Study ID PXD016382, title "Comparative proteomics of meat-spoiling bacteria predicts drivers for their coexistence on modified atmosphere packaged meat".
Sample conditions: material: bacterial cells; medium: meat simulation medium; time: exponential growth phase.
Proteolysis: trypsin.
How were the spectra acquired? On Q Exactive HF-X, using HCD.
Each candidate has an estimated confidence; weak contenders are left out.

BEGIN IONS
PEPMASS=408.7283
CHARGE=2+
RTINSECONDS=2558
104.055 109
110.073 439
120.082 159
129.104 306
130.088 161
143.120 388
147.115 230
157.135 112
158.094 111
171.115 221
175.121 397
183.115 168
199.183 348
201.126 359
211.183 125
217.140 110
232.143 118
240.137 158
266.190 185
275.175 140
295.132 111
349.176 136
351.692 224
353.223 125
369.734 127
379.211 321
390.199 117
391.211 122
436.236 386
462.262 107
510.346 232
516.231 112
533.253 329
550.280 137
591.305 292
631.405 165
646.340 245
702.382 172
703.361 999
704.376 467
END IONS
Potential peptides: {"IGIN(-17.03)GFGR": "75%"}
Observed mass: 815.442 Da
Assignments: y1 175.12, y2 232.14, y3 379.21, y4 436.24, y5 533.25, y6 646.34, y7 703.36, b2 171.12, y1-NH3 158.09, y5-NH3 516.23, b3-H2O 266.19, a2 143.12, immonium F 120.08